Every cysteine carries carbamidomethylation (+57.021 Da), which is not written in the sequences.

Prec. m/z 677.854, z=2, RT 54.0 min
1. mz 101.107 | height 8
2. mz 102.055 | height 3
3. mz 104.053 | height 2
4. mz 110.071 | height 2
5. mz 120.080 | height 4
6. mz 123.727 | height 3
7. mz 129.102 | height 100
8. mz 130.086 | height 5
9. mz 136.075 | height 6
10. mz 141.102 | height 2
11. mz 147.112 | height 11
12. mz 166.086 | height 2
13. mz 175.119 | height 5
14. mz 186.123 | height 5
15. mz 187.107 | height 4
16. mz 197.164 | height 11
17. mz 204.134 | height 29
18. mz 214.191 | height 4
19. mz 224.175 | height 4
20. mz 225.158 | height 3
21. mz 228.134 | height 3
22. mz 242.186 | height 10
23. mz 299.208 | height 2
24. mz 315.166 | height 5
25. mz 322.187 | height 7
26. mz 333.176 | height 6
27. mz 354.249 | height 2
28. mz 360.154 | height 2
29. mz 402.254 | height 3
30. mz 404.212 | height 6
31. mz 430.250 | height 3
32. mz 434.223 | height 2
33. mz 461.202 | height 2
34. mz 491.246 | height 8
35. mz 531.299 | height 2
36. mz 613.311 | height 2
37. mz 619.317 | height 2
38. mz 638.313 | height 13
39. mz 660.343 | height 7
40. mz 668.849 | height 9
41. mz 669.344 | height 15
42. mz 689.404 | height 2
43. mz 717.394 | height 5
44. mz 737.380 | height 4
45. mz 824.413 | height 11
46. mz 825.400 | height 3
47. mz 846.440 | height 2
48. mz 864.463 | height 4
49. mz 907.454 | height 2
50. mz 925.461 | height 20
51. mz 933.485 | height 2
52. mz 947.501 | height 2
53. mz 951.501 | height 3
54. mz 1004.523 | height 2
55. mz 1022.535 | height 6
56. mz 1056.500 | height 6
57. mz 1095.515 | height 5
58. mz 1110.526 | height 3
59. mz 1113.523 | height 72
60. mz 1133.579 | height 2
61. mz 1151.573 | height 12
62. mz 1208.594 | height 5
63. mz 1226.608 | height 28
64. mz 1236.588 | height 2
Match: KIGMTSVFSAEGK, probability 99%
Modifications: none; Formula: C59H99N15O19S; Bonds covered: 12 of 12; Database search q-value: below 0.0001; Stretches of unproven order: none
Peak identities:
a1	101.107
imm(E)	102.055
imm(M)	104.053
imm(F)	120.080
y1-H2O	129.102
y1-NH3	130.086
y1	147.112
y2-H2O	186.123
y2-NH3	187.107
y2	204.134
a2	214.191
b2-H2O	224.175
b2-NH3	225.158
b2	242.186
b3	299.208
y3-H2O	315.166
y3	333.176
a4	402.254
y4	404.212
b4	430.250
y5	491.246
b5	531.299
y6	638.313
p-H2O^2+	668.849
p-NH3^2+	669.344
a7	689.404
b7	717.394
y7	737.380
y8	824.413
b8	864.463
y9-H2O	907.454
y9	925.461
b9-H2O	933.485
b9	951.501
b10-H2O	1004.523
b10	1022.535
y10	1056.500
y11-H2O	1095.515
y11	1113.523
b11	1151.573
b12	1208.594
y12	1226.608

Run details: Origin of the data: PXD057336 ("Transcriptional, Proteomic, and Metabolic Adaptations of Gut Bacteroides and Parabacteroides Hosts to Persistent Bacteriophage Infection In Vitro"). Digestion: trypsin. The peptide ions were fragmented by HCD; the mass spectrometer was Orbitrap Exploris 480.